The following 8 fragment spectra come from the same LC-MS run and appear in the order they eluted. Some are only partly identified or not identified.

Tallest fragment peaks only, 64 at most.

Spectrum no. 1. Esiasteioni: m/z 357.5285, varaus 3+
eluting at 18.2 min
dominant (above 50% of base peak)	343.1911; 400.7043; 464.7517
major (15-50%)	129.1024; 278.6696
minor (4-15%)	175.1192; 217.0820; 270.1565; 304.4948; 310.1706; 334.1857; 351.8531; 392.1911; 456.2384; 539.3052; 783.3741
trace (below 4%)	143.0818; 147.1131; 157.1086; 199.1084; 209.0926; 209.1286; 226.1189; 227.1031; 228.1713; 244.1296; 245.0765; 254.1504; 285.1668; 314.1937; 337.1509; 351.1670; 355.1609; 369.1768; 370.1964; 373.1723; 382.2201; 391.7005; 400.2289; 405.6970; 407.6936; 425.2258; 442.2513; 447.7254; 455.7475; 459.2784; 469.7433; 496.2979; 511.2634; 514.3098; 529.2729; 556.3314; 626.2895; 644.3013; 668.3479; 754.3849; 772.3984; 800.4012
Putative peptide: (+43.01)-VKDEPQRR (99%)
Formula: C43H75N17O15
Peaks accounted for: {"b1": 143.0818, "y1-H2O": 157.1086, "y1": 175.1192, "int EP-CO": 199.1084, "int EP-H2O": 209.0926, "int DE-CO": 217.0820, "int PQ": 226.1189, "int EP": 227.1031, "int KD": 244.1296, "int DE": 245.0765, "b2-NH3": 254.1504, "y4-NH3++": 270.1565, "y4++": 278.6696, "int QR": 285.1668, "y7+++": 310.1706, "y2-NH3": 314.1937, "y5-H2O++": 334.1857, "int EPQ-H2O": 337.1509, "y5++": 343.1911, "p-NH3+++": 351.8531, "int EPQ": 355.1609, "b3-NH3": 369.1768, "int KDE": 373.1723, "int PQR": 382.2201, "y6-H2O++": 391.7005, "y6-NH3++": 392.1911, "y6++": 400.7043, "y3-NH3": 442.2513, "y7-H2O++": 455.7475, "y7-NH3++": 456.2384, "y3": 459.2784, "y7++": 464.7517, "int EPQR": 511.2634, "y4-NH3": 539.3052, "y4": 556.3314, "y5-NH3": 668.3479, "y6-NH3": 783.3741, "y6": 800.4012}

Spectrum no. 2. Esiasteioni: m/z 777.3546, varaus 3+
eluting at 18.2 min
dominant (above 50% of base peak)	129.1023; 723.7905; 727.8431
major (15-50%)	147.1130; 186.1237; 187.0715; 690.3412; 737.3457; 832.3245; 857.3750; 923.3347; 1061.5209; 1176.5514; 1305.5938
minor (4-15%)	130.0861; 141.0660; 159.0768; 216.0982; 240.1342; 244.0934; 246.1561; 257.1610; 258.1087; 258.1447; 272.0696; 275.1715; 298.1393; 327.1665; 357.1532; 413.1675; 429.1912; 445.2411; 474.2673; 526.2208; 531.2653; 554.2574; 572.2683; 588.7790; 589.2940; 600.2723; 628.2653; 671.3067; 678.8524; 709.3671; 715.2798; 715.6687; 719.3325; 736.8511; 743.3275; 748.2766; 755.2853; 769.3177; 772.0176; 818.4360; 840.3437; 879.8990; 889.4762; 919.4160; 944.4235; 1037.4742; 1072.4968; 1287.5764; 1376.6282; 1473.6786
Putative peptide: ADAGKEGNNPAEN(+0.98)GDAKTDQAQK (99%)
Formula: C92H148N30O41
Peaks accounted for: {"y1-H2O": 129.1023, "y1-NH3": 130.0861, "y1": 147.1130, "a2": 159.0768, "b2": 187.0715, "int DAG": 244.0934, "y2-H2O": 257.1610, "b3": 258.1087, "y2-NH3": 258.1447, "y2": 275.1715, "int PAE": 298.1393, "int PAEN(+0.98)": 413.1675, "b9++": 429.1912, "y8++": 445.2411, "y4": 474.2673, "y10++": 531.2653, "b6-H2O": 554.2574, "b6": 572.2683, "y11++": 588.7790, "y5": 589.2940, "y6": 690.3412, "y14++": 737.3457, "b8": 743.3275, "y7": 818.4360, "b9-NH3": 840.3437, "b9": 857.3750, "y17++": 879.8990, "y8": 889.4762, "y18++": 944.4235, "y10": 1061.5209, "y21++": 1072.4968, "y11": 1176.5514, "y12-H2O": 1287.5764, "y12": 1305.5938, "y13": 1376.6282, "y14": 1473.6786}

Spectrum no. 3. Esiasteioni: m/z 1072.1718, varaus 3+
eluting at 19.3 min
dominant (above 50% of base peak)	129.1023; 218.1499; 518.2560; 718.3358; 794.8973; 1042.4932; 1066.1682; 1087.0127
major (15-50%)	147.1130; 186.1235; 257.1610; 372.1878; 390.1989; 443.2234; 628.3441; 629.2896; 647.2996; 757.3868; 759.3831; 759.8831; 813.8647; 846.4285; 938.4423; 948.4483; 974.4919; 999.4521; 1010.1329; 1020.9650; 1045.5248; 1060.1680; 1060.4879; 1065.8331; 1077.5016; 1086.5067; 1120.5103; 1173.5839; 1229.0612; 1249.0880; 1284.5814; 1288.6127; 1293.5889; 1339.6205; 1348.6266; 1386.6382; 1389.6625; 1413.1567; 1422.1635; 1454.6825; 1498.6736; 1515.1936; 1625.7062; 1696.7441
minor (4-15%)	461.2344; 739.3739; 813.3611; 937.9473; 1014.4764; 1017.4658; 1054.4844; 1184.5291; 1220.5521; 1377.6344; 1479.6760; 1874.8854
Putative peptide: GKADAGKEGNNPAENGDAKTDQAQKAEGAGDAK selected as M+1 (90%)
Formula: C128H209N43O54
Peaks accounted for: {"y1-H2O": 129.1023, "y1": 147.1130, "b2": 186.1235, "y2": 218.1499, "b3": 257.1610, "b4": 372.1878, "y4": 390.1989, "b5": 443.2234, "y5": 461.2344, "y6": 518.2560, "b7": 628.3441, "y7-H2O": 629.2896, "y7": 647.2996, "y8": 718.3358, "b8-H2O": 739.3739, "b8": 757.3868, "y15++": 759.3831, "y15++ isotope": 759.8831, "y16++": 794.8973, "b17++": 813.3611, "b17++ isotope": 813.8647, "y9": 846.4285, "y19++": 937.9473, "y19++ isotope": 938.4423, "y10": 974.4919, "y31+++": 1010.1329, "b21++": 1020.9650, "b11": 1042.4932, "y11": 1045.5248, "p-H2O+++": 1065.8331, "p-NH3+++": 1066.1682, "y22-H2O++": 1077.5016, "y22++": 1086.5067, "y22++ isotope": 1087.0127, "b23++": 1120.5103, "y12": 1173.5839, "b24++": 1184.5291, "y25-NH3++": 1220.5521, "y25++": 1229.0612, "y26-H2O++": 1284.5814, "y13": 1288.6127, "y26++": 1293.5889, "b14": 1339.6205, "b27++": 1348.6266, "y28-NH3++": 1377.6344, "y14": 1389.6625, "y29-NH3++": 1413.1567, "b31++": 1498.6736, "b17": 1625.7062, "b18": 1696.7441, "y19": 1874.8854}

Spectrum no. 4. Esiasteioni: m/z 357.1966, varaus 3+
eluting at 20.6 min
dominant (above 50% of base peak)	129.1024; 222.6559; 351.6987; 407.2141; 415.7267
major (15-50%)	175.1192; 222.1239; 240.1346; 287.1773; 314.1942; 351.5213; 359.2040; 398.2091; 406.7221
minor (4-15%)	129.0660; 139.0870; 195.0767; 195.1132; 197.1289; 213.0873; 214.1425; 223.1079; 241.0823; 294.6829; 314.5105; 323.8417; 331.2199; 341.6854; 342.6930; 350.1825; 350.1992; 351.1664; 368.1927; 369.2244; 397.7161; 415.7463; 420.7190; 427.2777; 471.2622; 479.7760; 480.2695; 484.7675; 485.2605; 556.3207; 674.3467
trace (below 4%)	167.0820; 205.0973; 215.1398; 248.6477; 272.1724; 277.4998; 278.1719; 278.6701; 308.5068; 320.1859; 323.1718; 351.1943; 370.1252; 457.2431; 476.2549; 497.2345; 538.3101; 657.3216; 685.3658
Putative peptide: (-17.03)-QKQEELRR (99%)
Formula: C44H76N16O15
Peaks accounted for: {"y1": 175.1192, "y3-NH3++": 214.1425, "b2-H2O": 222.1239, "y3++": 222.6559, "b2-NH3": 223.1079, "b2": 240.1346, "y4-H2O++": 278.1719, "y4++": 287.1773, "y2-NH3": 314.1942, "y7+++": 320.1859, "y2": 331.2199, "y5-H2O++": 342.6930, "b3-H2O": 350.1825, "b3-NH3": 351.1664, "p-H2O+++": 351.1943, "p-NH3+++": 351.5213, "y5++": 351.6987, "b3": 368.1927, "y6-H2O++": 406.7221, "y6-NH3++": 407.2141, "y6++": 415.7267, "y3-NH3": 427.2777, "y7-NH3++": 471.2622, "y7++": 479.7760, "b4": 497.2345, "y4-NH3": 556.3207, "y5-NH3": 685.3658}

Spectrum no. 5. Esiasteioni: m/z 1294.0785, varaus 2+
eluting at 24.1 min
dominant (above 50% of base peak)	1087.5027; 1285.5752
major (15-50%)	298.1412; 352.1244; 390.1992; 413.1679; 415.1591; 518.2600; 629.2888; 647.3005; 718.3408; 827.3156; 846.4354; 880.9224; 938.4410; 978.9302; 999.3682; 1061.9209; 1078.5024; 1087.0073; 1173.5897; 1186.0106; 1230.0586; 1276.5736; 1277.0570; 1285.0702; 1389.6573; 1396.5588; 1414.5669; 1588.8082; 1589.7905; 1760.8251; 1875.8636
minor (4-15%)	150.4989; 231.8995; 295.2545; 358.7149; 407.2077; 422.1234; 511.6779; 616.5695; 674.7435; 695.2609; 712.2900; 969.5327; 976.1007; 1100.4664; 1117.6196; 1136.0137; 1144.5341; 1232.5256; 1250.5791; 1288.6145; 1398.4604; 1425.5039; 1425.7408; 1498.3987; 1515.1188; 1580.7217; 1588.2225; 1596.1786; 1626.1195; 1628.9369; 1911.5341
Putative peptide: EGNNPAEN(+0.98)GDAKTDQAQKAEGAGDAK (90%)
Formula: C102H163N33O46
Peaks accounted for: {"int PAE": 298.1412, "y4": 390.1992, "int PAEN(+0.98)": 413.1679, "b4": 415.1591, "y6": 518.2600, "y7-H2O": 629.2888, "y7": 647.3005, "b7-NH3": 695.2609, "b7": 712.2900, "y8": 718.3408, "b8": 827.3156, "y9": 846.4354, "y18++": 880.9224, "y19++": 938.4410, "b10": 999.3682, "y22-NH3++": 1078.5024, "y22++": 1087.0073, "y22++ isotope": 1087.5027, "y12": 1173.5897, "p-H2O++": 1285.0702, "p-NH3++": 1285.5752, "y13": 1288.6145, "y14": 1389.6573, "b14-H2O": 1396.5588, "b14": 1414.5669, "y16": 1588.8082, "y18": 1760.8251, "y19": 1875.8636}

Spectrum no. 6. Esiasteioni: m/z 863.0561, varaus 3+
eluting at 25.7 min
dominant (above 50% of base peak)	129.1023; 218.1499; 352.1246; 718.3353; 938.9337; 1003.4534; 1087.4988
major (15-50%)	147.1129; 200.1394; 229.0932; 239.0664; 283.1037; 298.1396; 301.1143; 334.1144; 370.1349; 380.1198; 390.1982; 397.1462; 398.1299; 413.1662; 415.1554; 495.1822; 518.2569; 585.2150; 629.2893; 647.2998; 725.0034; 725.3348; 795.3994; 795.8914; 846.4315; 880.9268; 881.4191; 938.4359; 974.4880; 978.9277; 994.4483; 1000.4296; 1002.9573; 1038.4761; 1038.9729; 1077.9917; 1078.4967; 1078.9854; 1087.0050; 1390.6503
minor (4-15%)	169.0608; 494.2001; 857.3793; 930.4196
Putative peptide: EGNNPAENGDAKTDQ(+0.98)AQKAEGAGDAK (55%) / EGNNPAEN(+0.98)GDAKTDQAQKAEGAGDAK (35%) / EGNNPAENGDAKTDQAQ(+0.98)KAEGAGDAK (5%)
Peaks accounted for (first sequence): {"y1-H2O": 129.1023, "y1": 147.1129, "b2-H2O": 169.0608, "y2-H2O": 200.1394, "y2": 218.1499, "int NN": 229.0932, "b3-H2O": 283.1037, "int PAE": 298.1396, "b3": 301.1143, "y4": 390.1982, "b4-H2O": 397.1462, "b4-NH3": 398.1299, "b4": 415.1554, "b5-H2O": 494.2001, "b5-NH3": 495.1822, "y6": 518.2569, "y7-H2O": 629.2893, "y7": 647.2998, "y8": 718.3353, "y16++": 795.3994, "y9": 846.4315, "p-NH3+++": 857.3793, "y18++": 881.4191, "y19++": 938.4359, "y10": 974.4880, "y20-NH3++": 994.4483, "y20++": 1002.9573, "y21++": 1038.4761, "y21++ isotope": 1038.9729, "y22-H2O++": 1077.9917, "y22-NH3++": 1078.4967, "y22++": 1087.0050, "y22++ isotope": 1087.4988, "y14": 1390.6503}

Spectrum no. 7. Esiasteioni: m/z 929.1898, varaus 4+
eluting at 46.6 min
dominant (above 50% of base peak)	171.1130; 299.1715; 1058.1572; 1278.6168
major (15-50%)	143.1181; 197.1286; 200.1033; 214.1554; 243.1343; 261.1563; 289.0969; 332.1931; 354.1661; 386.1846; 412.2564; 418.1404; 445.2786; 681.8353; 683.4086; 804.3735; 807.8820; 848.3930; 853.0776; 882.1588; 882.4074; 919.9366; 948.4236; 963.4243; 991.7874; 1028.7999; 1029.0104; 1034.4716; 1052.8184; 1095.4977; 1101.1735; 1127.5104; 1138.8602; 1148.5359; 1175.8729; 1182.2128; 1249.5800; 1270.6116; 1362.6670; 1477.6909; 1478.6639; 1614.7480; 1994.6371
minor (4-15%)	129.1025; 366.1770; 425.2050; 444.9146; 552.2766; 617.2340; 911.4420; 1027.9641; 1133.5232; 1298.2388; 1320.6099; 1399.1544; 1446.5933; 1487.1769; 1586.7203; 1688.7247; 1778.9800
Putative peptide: VAQLEAQC(+57.02)QEPC(+57.02)KDTVQIHDITGKDC(+57.02)QDIANK selected as M+1 (90%)
Formula: C152H250N46O56S3
Peaks accounted for: {"y1-H2O": 129.1025, "a2": 143.1181, "b2": 171.1130, "int AQ": 200.1033, "int LE": 243.1343, "y2": 261.1563, "int QC(+57.02)": 289.0969, "b3": 299.1715, "y3": 332.1931, "int IHD": 366.1770, "int PC(+57.02)K": 386.1846, "b4": 412.2564, "int C(+57.02)QE": 418.1404, "y4": 445.2786, "y12++": 681.8353, "y14++": 807.8820, "y7": 848.3930, "b8-H2O": 882.4074, "y16-NH3++": 919.9366, "y8": 963.4243, "y25+++": 991.7874, "y26+++": 1034.4716, "y27+++": 1058.1572, "y28+++": 1101.1735, "y29+++": 1138.8602, "y10": 1148.5359, "y11": 1249.5800, "y22++": 1278.6168, "y12": 1362.6670, "y13": 1477.6909, "y25-NH3++": 1478.6639, "y25++": 1487.1769, "y27++": 1586.7203, "y14": 1614.7480}

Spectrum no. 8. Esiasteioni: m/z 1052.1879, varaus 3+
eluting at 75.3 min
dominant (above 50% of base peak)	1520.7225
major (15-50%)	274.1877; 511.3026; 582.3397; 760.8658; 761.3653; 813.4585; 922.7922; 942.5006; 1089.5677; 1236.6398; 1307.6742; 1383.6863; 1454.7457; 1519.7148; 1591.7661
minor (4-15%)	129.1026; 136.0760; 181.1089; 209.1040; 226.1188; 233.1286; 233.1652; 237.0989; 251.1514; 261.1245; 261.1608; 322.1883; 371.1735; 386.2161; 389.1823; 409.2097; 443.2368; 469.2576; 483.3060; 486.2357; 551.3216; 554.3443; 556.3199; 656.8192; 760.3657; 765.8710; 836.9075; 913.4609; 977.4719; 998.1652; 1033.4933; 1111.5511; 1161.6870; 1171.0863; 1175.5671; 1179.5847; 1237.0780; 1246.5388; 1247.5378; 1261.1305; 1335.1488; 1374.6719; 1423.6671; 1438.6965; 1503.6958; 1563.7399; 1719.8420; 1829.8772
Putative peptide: YPQPPVDHTLGTEAGHFAFFETGVLGPGGR (99%)
Formula: C145H208N38O42
Peaks accounted for: {"imm. Y": 136.0760, "int PQ": 226.1188, "a2": 233.1286, "b2": 261.1245, "b3-H2O": 371.1735, "y4": 386.2161, "b3": 389.1823, "int PPVD": 409.2097, "y5": 443.2368, "b4": 486.2357, "y6": 556.3199, "y9": 813.4585, "y27+++": 922.7922, "y10": 942.5006, "b19++": 1033.4933, "y11": 1089.5677, "y23++": 1179.5847, "y12": 1236.6398, "y13": 1307.6742, "y26++": 1335.1488, "y27-H2O++": 1374.6719, "y27++": 1383.6863, "y14": 1454.7457, "b15": 1563.7399, "b17-H2O": 1829.8772}

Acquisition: The sample was prepared from Homo sapiens. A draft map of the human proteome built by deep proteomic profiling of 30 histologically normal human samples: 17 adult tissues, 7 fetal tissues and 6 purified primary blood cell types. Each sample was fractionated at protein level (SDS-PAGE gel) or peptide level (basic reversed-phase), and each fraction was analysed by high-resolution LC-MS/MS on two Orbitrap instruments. Sample conditions: clinical group: histologically normal; time: fetal; material: gut; extract: basic reversed-phase peptide fractionation; method: basic reversed-phase fractionation, LTQ Orbitrap Elite; fraction: 01. The protease used was trypsin. Peptide fragmentation: HCD.